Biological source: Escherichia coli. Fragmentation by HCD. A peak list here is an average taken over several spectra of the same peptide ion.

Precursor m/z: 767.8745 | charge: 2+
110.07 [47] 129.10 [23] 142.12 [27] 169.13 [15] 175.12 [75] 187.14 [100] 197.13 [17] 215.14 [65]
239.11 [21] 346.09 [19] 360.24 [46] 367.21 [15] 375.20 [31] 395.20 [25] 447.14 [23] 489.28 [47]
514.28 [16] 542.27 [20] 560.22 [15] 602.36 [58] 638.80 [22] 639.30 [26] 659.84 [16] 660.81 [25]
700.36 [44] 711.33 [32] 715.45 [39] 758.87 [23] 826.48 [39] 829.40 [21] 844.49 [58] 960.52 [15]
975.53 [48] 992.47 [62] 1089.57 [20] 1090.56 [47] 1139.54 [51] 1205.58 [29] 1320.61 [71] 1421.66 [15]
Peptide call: LTDDDMT(fo)IIEGKR 99%
Mods: formylation on T7; Formula: C63H107N17O25S; Theoretical neutral mass: 1533.7345 Da
Identified fragments: y1 (175.12), a2 (187.14), b2-H2O (197.13), b2 (215.14), DDD internal (346.09), y3 (360.24), TDDD internal (447.14), y4 (489.28), b5 (560.22), y5 (602.36), y11 2+ (660.81), y12 2+ (711.33), y6 (715.45), prec-H2O 2+ (758.87), y7-H2O (826.48), y7 (844.49), y8 (975.53), y9 (1090.56), y10 (1205.58), y11 (1320.61), y12 (1421.66)